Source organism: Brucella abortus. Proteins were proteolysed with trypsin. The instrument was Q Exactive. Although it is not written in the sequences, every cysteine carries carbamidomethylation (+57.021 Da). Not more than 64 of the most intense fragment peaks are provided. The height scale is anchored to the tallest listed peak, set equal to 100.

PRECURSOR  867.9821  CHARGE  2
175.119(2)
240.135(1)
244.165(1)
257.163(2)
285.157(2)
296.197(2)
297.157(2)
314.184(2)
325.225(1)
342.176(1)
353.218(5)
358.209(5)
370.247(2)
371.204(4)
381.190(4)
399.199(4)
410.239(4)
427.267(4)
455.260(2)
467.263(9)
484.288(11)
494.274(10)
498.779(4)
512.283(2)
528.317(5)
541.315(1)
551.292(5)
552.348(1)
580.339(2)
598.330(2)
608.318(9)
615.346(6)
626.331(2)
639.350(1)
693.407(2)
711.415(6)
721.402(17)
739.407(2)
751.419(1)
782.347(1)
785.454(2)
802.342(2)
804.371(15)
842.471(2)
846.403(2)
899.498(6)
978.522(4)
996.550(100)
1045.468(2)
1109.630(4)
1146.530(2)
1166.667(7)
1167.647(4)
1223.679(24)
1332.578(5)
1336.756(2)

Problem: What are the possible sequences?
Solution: {"GGLGGGLGGLPGGGLSGLGGPK": "very high"}

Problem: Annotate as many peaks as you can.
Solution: {"244.165": "y2", "257.163": "a4", "285.157": "b4", "314.184": "a5", "342.176": "b5", "358.209": "y4", "371.204": "a6", "381.190": "b6-H2O", "399.199": "b6", "484.288": "a7", "494.274": "b7-H2O", "498.779": "y12++", "512.283": "b7", "528.317": "y6", "551.292": "b8-H2O", "598.330": "y7-NH3", "608.318": "b9-H2O", "615.346": "y7", "626.331": "b9", "711.415": "y8-NH3", "721.402": "b10-H2O", "739.407": "b10", "785.454": "y9", "842.471": "y10", "899.498": "y11", "978.522": "y12-H2O", "996.550": "y12", "1109.630": "y13", "1166.667": "y14", "1223.679": "y15", "1336.756": "y16"}

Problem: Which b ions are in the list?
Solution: b4, b5, b6, b7, b9 and b10.

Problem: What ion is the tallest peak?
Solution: That's y12 at m/z 996.550, in other words the last 12 residues (PGGGLSGLGGPK), charge 1+.

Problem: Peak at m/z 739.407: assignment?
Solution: Peak m/z 739.407 -> b10: the first 10 residues (GGLGGGLGGL), charge 1+.

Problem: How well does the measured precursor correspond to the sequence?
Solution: A theoretical m/z of 867.9785 puts the error at +4.2 ppm.